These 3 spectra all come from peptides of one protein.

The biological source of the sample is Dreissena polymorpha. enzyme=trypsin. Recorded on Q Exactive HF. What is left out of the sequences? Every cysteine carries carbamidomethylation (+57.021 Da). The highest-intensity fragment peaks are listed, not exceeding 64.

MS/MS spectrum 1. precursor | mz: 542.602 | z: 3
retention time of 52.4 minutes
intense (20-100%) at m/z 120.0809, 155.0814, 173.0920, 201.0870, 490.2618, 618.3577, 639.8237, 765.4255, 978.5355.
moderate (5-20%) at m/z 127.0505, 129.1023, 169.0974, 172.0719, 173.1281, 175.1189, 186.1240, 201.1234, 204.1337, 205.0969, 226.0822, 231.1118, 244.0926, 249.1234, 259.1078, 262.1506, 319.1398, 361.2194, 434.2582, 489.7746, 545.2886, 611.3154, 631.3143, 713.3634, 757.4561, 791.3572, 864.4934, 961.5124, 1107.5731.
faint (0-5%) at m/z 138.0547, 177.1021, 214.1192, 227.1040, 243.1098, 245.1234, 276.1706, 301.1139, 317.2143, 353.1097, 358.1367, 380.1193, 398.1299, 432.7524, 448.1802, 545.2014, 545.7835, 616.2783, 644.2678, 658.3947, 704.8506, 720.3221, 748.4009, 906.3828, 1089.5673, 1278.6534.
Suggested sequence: AEFGNENVFKEVSR
ID confidence: confident
Ions assigned:
y1+ +R: 175.12
y2+ +S: 262.15
y3+ +V: 361.22
y4+ +E: 490.26
y5+ +K: 618.36
y6+ +F: 765.43
y7+ +V: 864.49
y7++: 432.75
y8+ +N: 978.54
y8++: 489.77
y9+ +E: 1107.57
y10++ +N: 611.32
y11+ +G: 1278.65
y11++: 639.82
y12++ +F: 713.36
b2+ +AE: 201.09
y2-NH3+: 245.12
y6-NH3+: 748.40
y8-NH3+: 961.51
y9-H2O+: 1089.57
y9-H2O++: 545.29
y9-NH3++: 545.78
y11-NH3++: 631.31
y12-NH3++: 704.85
a2+: 173.09
internal GN: 172.07
internal FG-CO: 177.10
internal NV-CO: 186.12
internal FG: 205.10
internal NV: 214.12
internal NE-H2O: 226.08
internal NE: 244.09
internal FK: 276.17
internal GNE: 301.11
internal FGN: 319.14
internal NEN: 358.14
internal EFGN: 448.18
Imm-F: 120.08

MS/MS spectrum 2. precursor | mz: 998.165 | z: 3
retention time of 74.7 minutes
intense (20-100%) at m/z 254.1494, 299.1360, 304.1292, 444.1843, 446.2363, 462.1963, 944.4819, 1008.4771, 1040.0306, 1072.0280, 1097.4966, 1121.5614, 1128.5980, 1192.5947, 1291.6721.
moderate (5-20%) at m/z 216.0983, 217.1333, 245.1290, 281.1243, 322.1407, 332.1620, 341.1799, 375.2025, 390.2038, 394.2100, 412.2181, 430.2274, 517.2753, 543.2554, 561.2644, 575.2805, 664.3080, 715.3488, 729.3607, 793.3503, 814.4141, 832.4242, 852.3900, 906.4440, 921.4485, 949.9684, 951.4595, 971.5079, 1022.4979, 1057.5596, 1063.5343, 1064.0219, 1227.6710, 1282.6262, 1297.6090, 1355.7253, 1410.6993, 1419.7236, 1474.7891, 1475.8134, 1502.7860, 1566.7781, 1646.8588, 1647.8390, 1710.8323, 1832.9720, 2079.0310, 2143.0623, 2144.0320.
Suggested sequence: GTISAYGTVPFSTGSFQVAISKEM[Oxidation]APSSR
ID confidence: confident
Ions assigned:
y4+: 446.24
y5+ +A: 517.28
y6+ +M[Oxidation]: 664.31
y7+ +E: 793.35
y8+ +K: 921.45
y9+ +S: 1008.48
y10+ +I: 1121.56
y11+ +A: 1192.59
y12+ +V: 1291.67
y13+ +Q: 1419.72
y14+ +F: 1566.78
y16+ +GS: 1710.83
y17++ +T: 906.44
y18++ +S: 949.97
y20+ +PF: 2143.06
y20++: 1072.03
b5+: 430.23
b13+: 1282.63
y2-NH3+: 245.13
y3-NH3+: 332.16
y9-CH4SO+: 944.48
y10-CH4SO+: 1057.56
y11-CH4SO+: 1128.60
y12-CH4SO+: 1227.67
y13-CH4SO+: 1355.73
y14-CH4SO+: 1502.79
y16-CH4SO+: 1646.86
y20-CH4SO++: 1040.03
y20-NH3++: 1063.53
b3-H2O+: 254.15
b4-H2O+: 341.18
b5-H2O+: 412.22
b6-H2O+: 575.28
b9-H2O+: 832.42
internal SAY-H2O: 304.13
internal SAY: 322.14
internal FQV: 375.20

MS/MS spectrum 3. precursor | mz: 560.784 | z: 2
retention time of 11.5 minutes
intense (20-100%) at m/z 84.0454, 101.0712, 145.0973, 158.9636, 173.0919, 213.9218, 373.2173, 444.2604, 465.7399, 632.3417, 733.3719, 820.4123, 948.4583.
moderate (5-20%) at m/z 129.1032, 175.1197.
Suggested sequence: TAQSTSTAPTR
ID confidence: confident
Ions assigned:
y1+ +R: 175.12
y3+ +PT: 373.22
y4+ +A: 444.26
y6+ +ST: 632.34
y7+ +T: 733.37
y8+ +S: 820.41
y9+ +Q: 948.46
b2+ +TA: 173.09
y9-H2O++: 465.74
a2+: 145.10
Imm-Q-NH3: 84.05
Imm-Q: 101.07

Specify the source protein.
Uncharacterized protein (DPMN_108715, A0A9D4K9F4).

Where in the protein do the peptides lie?
TAQSTSTAPTR (112-122), AEFGNENVFKEVSR (490-503), GTISAYGTVPFSTGSFQVAISKEMAPSSR (549-577).

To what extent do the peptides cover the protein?
5% (54 of 1146 residues).